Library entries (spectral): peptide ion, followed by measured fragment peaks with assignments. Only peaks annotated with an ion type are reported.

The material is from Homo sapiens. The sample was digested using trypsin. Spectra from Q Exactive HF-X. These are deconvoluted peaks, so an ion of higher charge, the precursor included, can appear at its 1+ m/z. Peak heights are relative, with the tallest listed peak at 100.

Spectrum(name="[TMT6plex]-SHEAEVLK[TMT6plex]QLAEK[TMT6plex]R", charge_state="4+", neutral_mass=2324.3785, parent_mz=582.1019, peakList={
    102.055: (3, "immonium E"),
    110.071: (5, "immonium H"),
    175.119: (7, "y1"),
    227.635: (2, "b2++"),
    230.171: (17, "cleaved tag"),
    289.208: (1, "a1"),
    317.203: (4, "b1"),
    426.267: (2, "a2"),
    454.262: (6, "b2"),
    532.378: (15, "y2"),
    555.310: (2, "a3"),
    654.342: (8, "b4"),
    715.431: (2, "y4-NH3"),
    732.459: (2, "y4"),
    755.390: (3, "a5"),
    783.385: (15, "b5"),
    845.542: (2, "y5"),
    854.458: (1, "a6"),
    882.454: (5, "b6"),
    973.603: (2, "y6"),
    995.538: (1, "b7"),
    1313.834: (2, "y7-NH3"),
    1330.859: (3, "y7"),
    1352.796: (5, "b8"),
    1426.920: (2, "y8-NH3"),
    1443.947: (4, "y8"),
    1480.855: (3, "b9"),
    1543.014: (9, "y9"),
    1655.031: (1, "y10-NH3"),
    1664.978: (2, "b11"),
    1672.057: (3, "y10"),
    1726.070: (1, "y11-NH3"),
    1743.094: (10, "y11"),
    1794.020: (3, "b12"),
    1872.136: (8, "y12"),
    2009.195: (9, "y13"),
    2325.390: (100, "p")
})
Confidence: 0.99